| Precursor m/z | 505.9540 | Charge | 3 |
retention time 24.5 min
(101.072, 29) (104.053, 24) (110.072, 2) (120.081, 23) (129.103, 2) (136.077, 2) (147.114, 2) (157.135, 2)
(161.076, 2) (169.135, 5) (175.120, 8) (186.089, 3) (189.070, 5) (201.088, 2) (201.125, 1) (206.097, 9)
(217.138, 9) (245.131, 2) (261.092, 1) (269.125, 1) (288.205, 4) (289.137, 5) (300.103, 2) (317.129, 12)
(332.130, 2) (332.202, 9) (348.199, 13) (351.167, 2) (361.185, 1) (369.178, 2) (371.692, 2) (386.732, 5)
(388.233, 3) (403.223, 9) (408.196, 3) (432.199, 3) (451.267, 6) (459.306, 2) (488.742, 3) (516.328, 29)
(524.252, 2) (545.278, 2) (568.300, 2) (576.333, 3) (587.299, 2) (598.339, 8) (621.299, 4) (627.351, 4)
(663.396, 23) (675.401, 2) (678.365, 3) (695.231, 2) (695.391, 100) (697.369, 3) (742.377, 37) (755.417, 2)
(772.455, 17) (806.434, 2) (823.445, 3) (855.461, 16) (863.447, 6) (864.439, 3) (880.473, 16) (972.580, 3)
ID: IMEAVSIPVMAKAR
Est. probability: 90%
Modifications: none
Error: +5.9 ppm
Share of listed intensity explained: 15%
Bonds covered: 6 of 13
Protein: Pyridoxal 5'-phosphate synthase subunit PdxS (pdxS, A0A8S0XAI0)
Protein's organism: Acididesulfobacillus acetoxydans
Measured neutral mass: 1514.840 Da
Order taken from the database: I1-M2, E3-V5, S6-I7, M10-A13
Peaks accounted for: 104.053: immonium M, 175.120: y1, 217.138: a2, 245.131: b2, 386.732: y7++, 576.333: y5, 675.401: y6, 772.455: y7, 823.445: b8-H2O, 972.580: y9
Further peaks fit a co-eluting peptide: MGQPFYLR (2+, m/z 506.26): 189.070: b2, 288.205: y2, 317.129: b3, 451.267: y3, 598.339: y4, 695.391: y5, 880.473: y7

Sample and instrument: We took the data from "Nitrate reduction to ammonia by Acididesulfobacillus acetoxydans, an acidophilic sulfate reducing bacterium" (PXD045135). Material from Acididesulfobacillus acetoxydans was analysed. Recorded for this sample: strain: DSM 29876; material: cells; medium: anoxic basal medium with glycerol and yeast extract; time: mid-exponential phase; treatment: nitrate as electron acceptor (20 mM nitrate). The digest was prepared with trypsin. Data were collected with HCD fragmentation on Orbitrap Exploris 480.